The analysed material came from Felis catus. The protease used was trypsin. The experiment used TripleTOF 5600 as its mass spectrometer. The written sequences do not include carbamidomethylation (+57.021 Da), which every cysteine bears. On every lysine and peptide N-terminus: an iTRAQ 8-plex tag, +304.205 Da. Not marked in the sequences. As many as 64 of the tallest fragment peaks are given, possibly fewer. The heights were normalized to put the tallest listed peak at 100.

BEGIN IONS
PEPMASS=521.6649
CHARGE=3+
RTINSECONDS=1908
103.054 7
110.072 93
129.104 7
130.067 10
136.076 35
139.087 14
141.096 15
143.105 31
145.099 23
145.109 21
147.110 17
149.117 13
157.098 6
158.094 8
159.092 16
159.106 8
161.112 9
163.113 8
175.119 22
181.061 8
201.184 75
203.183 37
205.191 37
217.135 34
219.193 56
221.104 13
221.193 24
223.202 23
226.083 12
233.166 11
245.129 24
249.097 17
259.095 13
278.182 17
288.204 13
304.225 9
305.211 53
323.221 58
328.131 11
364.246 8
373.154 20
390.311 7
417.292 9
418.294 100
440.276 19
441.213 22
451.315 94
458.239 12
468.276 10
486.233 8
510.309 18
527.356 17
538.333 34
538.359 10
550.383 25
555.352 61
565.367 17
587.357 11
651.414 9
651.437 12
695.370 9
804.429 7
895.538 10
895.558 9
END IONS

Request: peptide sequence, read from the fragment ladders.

The precursor sits at m/z 521.6649 with charge 3+, so the neutral mass is 1561.973 Da.

y ladder (C-terminus first), start = water + proton (19.018):
y1 451.315: +432.297 = K(+304.21)
y2 538.359: +87.044 = S
y3 651.437: +113.078 = L/I
y5 895.558: +244.121 = a gap consistent with F + P, or L/I + M
Whole peptide (MH+) minus the last y ion: 667.42 = an unassigned stretch

b series read N-terminus first; origin at a proton (1.007):
b1 418.294: +417.287 = L/I with the terminal +304.21
b2 555.352: +137.058 = H

b 555.352 plus y 895.558 differs from the neutral mass plus two protons by 113.08 = L/I

These singly charged ions give only part of the sequence: LHL[244.121 Da]LSK. L is written for L/I.

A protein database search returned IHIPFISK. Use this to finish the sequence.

The gap of 244.121 is PF, calculated 244.121.
Calculated mass 1561.981 Da; observed 1561.973 Da.

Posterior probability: 99%
Explained peaks: [(451.315, "y1 +K"), (538.359, "y2 +S"), (651.437, "y3 +I"), (895.558, "y5 +PF"), (418.294, "b1 +I"), (555.352, "b2 +H"), (278.182, "b2++"), (527.356, "a2"), (110.072, "imm H"), (305.211, "whole tag")]